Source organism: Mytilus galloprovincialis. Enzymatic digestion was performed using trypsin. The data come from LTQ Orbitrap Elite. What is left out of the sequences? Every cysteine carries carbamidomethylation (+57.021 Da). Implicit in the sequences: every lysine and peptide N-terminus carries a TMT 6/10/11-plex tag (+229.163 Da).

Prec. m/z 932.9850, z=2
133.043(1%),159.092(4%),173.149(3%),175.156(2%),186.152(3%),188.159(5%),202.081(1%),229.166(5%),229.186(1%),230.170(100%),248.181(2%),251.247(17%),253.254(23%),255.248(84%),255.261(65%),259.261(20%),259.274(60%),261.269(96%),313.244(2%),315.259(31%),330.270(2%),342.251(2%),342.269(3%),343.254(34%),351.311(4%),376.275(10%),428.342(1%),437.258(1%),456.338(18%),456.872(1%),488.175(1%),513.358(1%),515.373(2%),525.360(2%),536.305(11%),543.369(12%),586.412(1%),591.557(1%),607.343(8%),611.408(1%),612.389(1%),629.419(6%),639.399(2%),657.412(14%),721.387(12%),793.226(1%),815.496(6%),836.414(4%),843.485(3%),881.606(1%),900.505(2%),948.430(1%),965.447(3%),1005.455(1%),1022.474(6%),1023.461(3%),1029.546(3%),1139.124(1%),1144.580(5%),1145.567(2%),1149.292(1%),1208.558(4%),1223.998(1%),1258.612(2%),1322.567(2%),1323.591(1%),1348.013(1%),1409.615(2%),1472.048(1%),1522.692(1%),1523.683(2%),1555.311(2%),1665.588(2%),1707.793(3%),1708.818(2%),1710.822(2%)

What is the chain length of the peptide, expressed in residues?
It contains 12 residues.

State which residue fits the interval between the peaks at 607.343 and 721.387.
The residue mass of asparagine (N) is 114.043, which matches the gap of 114.044.

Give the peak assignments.
mz,ion
376.28,y1
536.31,y2
607.34,y3
721.39,y4
836.41,y5
965.45,y6
1022.47,y7
1208.56,y8
1409.62,y10
1522.69,y11
343.25,b1
456.34,b2
543.37,b3
657.41,b4
843.49,b5
900.51,b6
1029.55,b7
1144.58,b8
1258.61,b9
948.43,y6-NH3
1005.46,y7-NH3
525.36,b3-H2O
639.40,b4-H2O
315.26,a1
428.34,a2
515.37,a3
629.42,a4
815.50,a5
488.18,internal WGED
133.04,imm. C(cam)
159.09,imm. W
230.17,whole tag
1523.68,y11 iso1

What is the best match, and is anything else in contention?
ILSNWGEDNACK
How sure: 99%

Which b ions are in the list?
b1, b2, b3, b4, b5, b6, b7, b8 and b9.